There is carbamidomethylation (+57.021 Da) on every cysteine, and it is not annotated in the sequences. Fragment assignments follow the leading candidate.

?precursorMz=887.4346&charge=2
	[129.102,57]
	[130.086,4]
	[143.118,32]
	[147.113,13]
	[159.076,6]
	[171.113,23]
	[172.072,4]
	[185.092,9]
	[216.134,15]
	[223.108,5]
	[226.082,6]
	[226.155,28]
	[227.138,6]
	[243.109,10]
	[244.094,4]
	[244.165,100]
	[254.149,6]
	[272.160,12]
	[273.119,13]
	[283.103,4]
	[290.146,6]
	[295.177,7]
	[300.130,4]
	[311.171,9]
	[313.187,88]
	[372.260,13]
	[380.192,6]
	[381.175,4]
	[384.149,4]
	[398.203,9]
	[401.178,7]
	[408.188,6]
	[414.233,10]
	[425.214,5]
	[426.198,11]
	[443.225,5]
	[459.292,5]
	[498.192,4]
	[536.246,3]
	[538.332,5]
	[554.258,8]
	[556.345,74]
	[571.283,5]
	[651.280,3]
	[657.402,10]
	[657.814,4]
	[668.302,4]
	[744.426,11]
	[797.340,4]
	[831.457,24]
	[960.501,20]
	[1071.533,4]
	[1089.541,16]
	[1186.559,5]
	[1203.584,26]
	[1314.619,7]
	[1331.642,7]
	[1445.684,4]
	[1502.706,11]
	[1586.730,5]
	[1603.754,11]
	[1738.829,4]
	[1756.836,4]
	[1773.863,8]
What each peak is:
244.165: y2
313.187: internal PSK
556.345: y5
129.102: y1-H2O
143.118: a2
226.155: y2-H2O
1203.584: y11
831.457: y8
171.113: b2
960.501: y9
1089.541: y10
216.134: internal SK
147.113: y1
372.260: y3
273.119: internal TGN
272.160: b3
1502.706: y14
426.198: b5-NH3
744.426: y7
1603.754: y15
414.233: internal TPSK
243.109: internal NQ
185.092: internal PS
311.171: b4-H2O
554.258: b6-NH3
1773.863: prec
295.177: internal PSK-H2O
401.178: internal TGNQ
1314.619: y12-NH3
1331.642: y12
226.082: internal NE-H2O
159.076: internal TG
227.138: y2-NH3
254.149: b3-H2O
1586.730: y15-NH3
1186.559: y11-NH3
443.225: b5
459.292: y4
538.332: y5-H2O
571.283: b6
425.214: b5-H2O
1071.533: y10-H2O
657.814: y12-NH3++
797.340: b8-NH3
172.072: internal GN
1445.684: y13
244.094: internal NE
300.130: internal GNQ
130.086: y1-NH3
668.302: b7-NH3
Possible peptides: {"GLTGNQNEESSTPSKPK": 0.99}
Modified residues: none
Chemical formula: C72H120N22O30
Explained intensity: 92%
Bonds covered: 14 of 16
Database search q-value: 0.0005
Observed mass: 1772.855 Da

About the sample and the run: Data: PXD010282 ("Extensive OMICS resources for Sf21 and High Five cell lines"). Species listed for the study: Spodoptera frugiperda and Trichoplusia ni. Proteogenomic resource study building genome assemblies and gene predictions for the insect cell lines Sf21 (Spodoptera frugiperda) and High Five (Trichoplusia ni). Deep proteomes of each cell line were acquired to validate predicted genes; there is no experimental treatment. Experimental condition: strain: Sf21; material: cells; extract: tryptic peptides, high pH reversed-phase prefractionated; method: MaxQuant Andromeda peak list, HCD FTMS. Protease: trypsin. Fragments with a clear isotope pattern were recalculated as singly charged ions.